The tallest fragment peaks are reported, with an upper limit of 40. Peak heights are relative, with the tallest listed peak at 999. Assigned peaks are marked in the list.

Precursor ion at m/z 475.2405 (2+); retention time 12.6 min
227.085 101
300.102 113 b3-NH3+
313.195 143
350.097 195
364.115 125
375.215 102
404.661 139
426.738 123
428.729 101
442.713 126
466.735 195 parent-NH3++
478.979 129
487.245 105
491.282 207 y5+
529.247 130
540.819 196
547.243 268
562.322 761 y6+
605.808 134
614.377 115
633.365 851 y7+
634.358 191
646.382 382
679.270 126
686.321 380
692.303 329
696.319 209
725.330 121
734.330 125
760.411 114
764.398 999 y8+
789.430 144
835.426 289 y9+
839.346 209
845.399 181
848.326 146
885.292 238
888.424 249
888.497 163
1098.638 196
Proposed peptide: NAMAASSVAK, 99%
Elemental formula: C38H68N12O14S | Monoisotopic mass: 948.4699 Da | Precursor mass error: -3.6 ppm | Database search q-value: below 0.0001 | From protein: UDP-N-acetylmuramoylalanine--D-glutamate ligase (murD, A0A1J7CK56) | Position in protein: 277-286 | Species: Flavobacterium johnsoniae | Precursor neutral mass: 948.466 Da

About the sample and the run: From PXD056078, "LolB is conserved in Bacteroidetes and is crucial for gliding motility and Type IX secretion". In terms of species, the sample is from Flavobacterium johnsoniae. Outer membrane fractions of Flavobacterium johnsoniae wild type and lolA1 or lolB1 deletion strains grown in rich CYE medium were compared by label-free proteomics. The aim was to see which outer membrane proteins and lipoproteins, especially gliding and Type IX secretion components, depend on LolA1 and LolB1. The peptides result from digestion with trypsin. The spectra were recorded on timsTOF Pro.